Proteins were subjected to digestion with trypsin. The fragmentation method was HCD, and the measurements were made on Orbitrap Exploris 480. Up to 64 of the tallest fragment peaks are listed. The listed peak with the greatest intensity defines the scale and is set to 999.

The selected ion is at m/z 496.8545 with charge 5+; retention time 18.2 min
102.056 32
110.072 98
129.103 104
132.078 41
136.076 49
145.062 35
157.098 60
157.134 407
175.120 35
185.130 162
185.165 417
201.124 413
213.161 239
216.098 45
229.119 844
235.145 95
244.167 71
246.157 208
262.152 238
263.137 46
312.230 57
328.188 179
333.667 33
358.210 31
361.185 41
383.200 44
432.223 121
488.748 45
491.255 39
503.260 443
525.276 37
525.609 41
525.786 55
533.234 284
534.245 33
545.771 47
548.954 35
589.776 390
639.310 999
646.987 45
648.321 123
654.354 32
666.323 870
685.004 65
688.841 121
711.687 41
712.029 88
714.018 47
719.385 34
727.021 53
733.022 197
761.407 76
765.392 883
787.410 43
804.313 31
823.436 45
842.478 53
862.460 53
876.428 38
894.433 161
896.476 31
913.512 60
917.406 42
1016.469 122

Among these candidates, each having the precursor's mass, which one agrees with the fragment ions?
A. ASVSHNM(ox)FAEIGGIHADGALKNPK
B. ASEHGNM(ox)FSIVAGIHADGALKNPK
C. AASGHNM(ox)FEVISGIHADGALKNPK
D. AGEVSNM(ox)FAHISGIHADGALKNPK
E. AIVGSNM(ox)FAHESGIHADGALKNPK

Result: E, AIVGSNM(ox)FAHESGIHADGALKNPK. The number of matched b and y ions is 5 for A, 5 for B, 6 for C, 6 for D and 15 for E.

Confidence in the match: 99%
Assignments: y2 +PK 244.167, y3 +N 358.210, y8 842.478, y9 +A 913.512, y10^2 +H 525.786, y13^2 +SGI 654.354, y15^2 +HE 787.410, y15^3 525.276, y16^3 +A 548.954, y17^2 +F 896.476, y18^3 +M(ox) 646.987, y19^3 +N 685.004, y20^3 +S 714.018, y21^3 +G 733.022, b2 +AI 185.130, y1-H2O 129.103, y4-NH3^2 235.145, a2 157.134, immonium E 102.056, immonium H 110.072, y15^3 M+1 525.609